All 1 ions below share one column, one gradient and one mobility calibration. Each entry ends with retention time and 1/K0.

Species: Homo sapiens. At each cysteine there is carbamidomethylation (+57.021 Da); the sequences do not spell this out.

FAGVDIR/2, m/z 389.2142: 22.1 min, 1/K0 0.747